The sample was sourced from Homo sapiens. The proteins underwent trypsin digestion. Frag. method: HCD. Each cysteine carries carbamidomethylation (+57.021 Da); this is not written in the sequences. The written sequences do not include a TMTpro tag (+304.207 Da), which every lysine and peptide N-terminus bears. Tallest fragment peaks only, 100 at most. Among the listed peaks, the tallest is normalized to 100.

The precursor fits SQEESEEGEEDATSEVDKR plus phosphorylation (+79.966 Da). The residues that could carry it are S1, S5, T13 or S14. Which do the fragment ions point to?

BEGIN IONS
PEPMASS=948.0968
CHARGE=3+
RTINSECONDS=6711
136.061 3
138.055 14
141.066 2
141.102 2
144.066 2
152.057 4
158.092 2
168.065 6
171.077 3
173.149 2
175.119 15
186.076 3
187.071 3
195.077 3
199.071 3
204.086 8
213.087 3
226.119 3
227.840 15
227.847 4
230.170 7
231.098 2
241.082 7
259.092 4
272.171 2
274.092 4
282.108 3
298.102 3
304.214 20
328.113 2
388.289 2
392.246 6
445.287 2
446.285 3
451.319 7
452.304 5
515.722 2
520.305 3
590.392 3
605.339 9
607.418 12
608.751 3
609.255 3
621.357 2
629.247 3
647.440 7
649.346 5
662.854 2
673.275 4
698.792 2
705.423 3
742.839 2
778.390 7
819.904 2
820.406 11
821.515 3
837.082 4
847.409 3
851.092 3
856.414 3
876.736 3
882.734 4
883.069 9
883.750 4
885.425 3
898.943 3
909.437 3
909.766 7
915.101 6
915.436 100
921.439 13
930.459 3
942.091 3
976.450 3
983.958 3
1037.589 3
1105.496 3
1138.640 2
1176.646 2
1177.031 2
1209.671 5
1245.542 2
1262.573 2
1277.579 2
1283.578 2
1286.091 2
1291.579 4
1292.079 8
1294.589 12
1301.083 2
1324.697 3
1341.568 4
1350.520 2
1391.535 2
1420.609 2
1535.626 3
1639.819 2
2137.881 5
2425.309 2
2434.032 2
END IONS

Putting the modification on S5 matches b1 at 392.246, b3 at 649.346 and b4 at 778.390; putting it on S1 does not. When tested against y8 2+ at 605.339, y12 2+ at 820.406 and y8 at 1209.671, the placement at S5 holds and the placement at T13 does not. Checked against y8 2+ at 605.339, y12 2+ at 820.406 and y8 at 1209.671: S5 fits, no fit for S14. Localized to S5: SQEES[Phospho]EEGEEDATSEVDKR.

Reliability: almost certain
Annotation: 158.092 y1-NH3, 175.119 y1, 187.071 internal EG, 231.098 internal EE-CO, 241.082 internal EE-H2O, 259.092 internal EE, 304.214 y2 2+, 392.246 b1, 520.305 b2, 590.392 y2-NH3, 605.339 y8 2+, 607.418 y2, 621.357 a3, 649.346 b3, 662.854 y9 2+, 705.423 y3-NH3, 778.390 b4, 820.406 y12 2+, 821.515 y4, 847.409 b5-H3PO4, 915.436 precursor-H3PO4 3+, 942.091 precursor-H2O 3+, 976.450 b6-H3PO4, 983.958 y15-H3PO4 2+, 1037.589 y6, 1105.496 b7-H3PO4, 1138.640 y7, 1177.031 y18-H3PO4 2+, 1209.671 y8, 1324.697 y9, 1420.609 b10-H3PO4, 1535.626 b11-H3PO4, 1639.819 y12, 2137.881 b17-H3PO4